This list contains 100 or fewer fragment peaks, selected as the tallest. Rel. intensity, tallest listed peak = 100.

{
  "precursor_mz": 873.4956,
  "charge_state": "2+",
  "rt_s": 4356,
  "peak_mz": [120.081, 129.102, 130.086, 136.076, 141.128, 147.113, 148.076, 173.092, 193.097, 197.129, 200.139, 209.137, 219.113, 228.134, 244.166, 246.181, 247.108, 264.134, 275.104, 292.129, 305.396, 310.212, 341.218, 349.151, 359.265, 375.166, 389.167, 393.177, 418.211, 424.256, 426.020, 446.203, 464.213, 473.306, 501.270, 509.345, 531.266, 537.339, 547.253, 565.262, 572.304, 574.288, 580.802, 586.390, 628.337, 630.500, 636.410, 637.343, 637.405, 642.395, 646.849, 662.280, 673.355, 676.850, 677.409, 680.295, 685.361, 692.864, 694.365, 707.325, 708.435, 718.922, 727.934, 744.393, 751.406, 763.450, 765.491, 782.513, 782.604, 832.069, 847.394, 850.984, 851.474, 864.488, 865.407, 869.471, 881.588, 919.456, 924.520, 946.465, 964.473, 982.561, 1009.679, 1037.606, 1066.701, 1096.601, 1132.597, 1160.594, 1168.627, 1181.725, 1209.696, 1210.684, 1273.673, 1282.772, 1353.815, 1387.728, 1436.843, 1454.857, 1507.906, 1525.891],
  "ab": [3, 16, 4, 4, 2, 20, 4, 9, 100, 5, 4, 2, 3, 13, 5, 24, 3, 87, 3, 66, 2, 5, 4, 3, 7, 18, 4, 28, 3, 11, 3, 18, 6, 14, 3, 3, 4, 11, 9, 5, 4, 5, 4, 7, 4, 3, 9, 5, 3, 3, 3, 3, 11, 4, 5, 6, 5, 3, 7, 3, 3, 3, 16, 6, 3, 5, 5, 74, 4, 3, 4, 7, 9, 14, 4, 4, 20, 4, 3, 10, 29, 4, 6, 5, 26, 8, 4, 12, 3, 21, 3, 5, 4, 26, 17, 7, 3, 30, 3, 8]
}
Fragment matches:
147.113 y1+ +K
246.181 y2+ +V
359.265 y3+ +I
473.306 y4+ +N
586.390 y5+ +I
782.513 y7+ +PV
881.588 y8+ +V
1009.679 y9+ +K
1066.701 y10+ +G
1181.725 y11+ +D
1282.772 y12+ +T
1353.815 y13+ +A
677.409 y13++
1454.857 y14+ +T
727.934 y14++
1525.891 y15+ +A
763.450 y15++
292.129 b2+ +[Carbamidomethyl]-YA
393.177 b3+ +T
464.213 b4+ +A
565.262 b5+ +T
680.295 b6+ +D
865.407 b8+ +GK
964.473 b9+ +V
531.266 b10++ +P
1160.594 b11+ +V
580.802 b11++
1273.673 b12+ +I
637.343 b12++
1387.728 b13+ +N
694.365 b13++
129.102 y1-H2O+
130.086 y1-NH3+
765.491 y7-NH3+
1436.843 y14-H2O+
718.922 y14-H2O++
375.166 b3-H2O+
446.203 b4-H2O+
547.253 b5-H2O+
662.280 b6-H2O+
847.394 b8-H2O+
946.465 b9-H2O+
628.337 b12-H2O++
685.361 b13-H2O++
193.097 a1+
264.134 a2+
1132.597 a11+
864.488 precursor-H2O++
173.092 int AT
197.129 int VP
200.139 int IN-CO
228.134 int IN
310.212 int PVI
341.218 int INI
389.167 int TATD
424.256 int PVIN
537.339 int PVINI
636.410 int PVINIV
136.076 imm(Y)
Possible identities:
1. [Carbamidomethyl]-YATATDGKVPVINIVK | about even
Neutral mass: 1744.977 Da

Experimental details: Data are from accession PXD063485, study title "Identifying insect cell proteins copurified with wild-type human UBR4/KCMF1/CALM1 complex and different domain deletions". The biological material was derived from Trichoplusia ni. Experimental condition: strain: High Five cells; material: purified recombinant human UBR4/KCMF1/CALM1 complex with copurified insect proteins; extract: HisTrap affinity and size-exclusion purification. Peptides were generated by digestion with trypsin. The instrument in this experiment was Orbitrap Exploris 480; ions were fragmented by HCD.